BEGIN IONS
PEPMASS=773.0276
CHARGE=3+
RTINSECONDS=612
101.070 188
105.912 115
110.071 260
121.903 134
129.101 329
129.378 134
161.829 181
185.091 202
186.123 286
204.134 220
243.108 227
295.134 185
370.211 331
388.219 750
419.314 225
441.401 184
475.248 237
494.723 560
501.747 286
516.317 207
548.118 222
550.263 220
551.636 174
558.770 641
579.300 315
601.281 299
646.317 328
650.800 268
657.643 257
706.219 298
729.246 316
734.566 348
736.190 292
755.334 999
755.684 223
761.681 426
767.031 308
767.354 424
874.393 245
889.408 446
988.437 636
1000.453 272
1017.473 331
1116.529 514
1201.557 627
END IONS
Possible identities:
- KGGQAHHGTQNPSQDQGNSPSGK (confidence 90%)
Chemical formula: C92H145N35O36; Backbone bonds with an ion: 10 of 22; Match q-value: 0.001; Protein: Semenogelin-2 (SEMG2, Q02383); Protein positions: 131-153; Precursor neutral mass: 2316.061 Da; Cleavage: one end was not made by the enzyme; Order taken from the database: K1-G2, G3-H6, H7-Q10, P12-S13, D15-Q16, G17-N18, P20-S21, G22-K23
Matched peaks: [(388.219, "y4"), (558.770, "b11(2+)"), (1201.557, "y12"), (1116.529, "b11"), (889.408, "y9"), (767.354, "parent-NH3(3+)"), (1017.473, "y10"), (370.211, "y4-H2O"), (129.101, "y1-H2O"), (646.317, "y7"), (579.300, "b6"), (767.031, "parent-H2O(3+)"), (601.281, "y12(2+)"), (501.747, "b10(2+)"), (186.123, "b2"), (1000.453, "y10-NH3"), (650.800, "b13(2+)"), (110.071, "imm. H"), (475.248, "y5"), (243.108, "int. QN"), (550.263, "b11-NH3(2+)"), (204.134, "y2"), (185.091, "int. PS"), (101.070, "imm. Q")]

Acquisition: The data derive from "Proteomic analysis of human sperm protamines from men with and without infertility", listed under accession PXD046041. The sample is from Homo sapiens. Conditions of this sample: material: sperm; extract: acid-extracted protamines, gel bands of protamine 1 and 2. The protease used was trypsin. The instrument was Orbitrap Fusion Lumos.